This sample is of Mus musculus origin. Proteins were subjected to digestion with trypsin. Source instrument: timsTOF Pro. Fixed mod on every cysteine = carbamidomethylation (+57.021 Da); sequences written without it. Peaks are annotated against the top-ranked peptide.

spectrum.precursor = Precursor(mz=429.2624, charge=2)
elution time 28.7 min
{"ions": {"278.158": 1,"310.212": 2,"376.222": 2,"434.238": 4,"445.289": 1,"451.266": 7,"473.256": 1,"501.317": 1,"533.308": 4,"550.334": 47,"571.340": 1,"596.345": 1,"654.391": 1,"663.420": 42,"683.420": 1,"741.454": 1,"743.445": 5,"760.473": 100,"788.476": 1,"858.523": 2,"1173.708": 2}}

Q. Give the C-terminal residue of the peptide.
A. That is arginine (R).

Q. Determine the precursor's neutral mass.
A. 856.510 Da, which is the difference m/z − 1.00728 multiplied by 2.

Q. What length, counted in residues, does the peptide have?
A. A total of 7 residues.

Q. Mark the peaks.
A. y3 at 451.266 | y4 at 550.334 | y5 at 663.420 | y6 at 760.473 | b6 at 683.420 | y3-NH3 at 434.238 | y4-NH3 at 533.308 | y6-NH3 at 743.445 | internal PIV at 310.212 | internal IVY at 376.222

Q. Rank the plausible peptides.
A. PPIVYLR (90%)

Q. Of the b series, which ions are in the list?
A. b6.

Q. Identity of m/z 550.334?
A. m/z 550.334 = y4; the last 4 residues (VYLR), charge 1+.

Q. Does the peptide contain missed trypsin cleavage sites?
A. No missed sites.

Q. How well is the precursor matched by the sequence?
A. Calculation gives m/z 429.2658, hence an error of -8.0 ppm.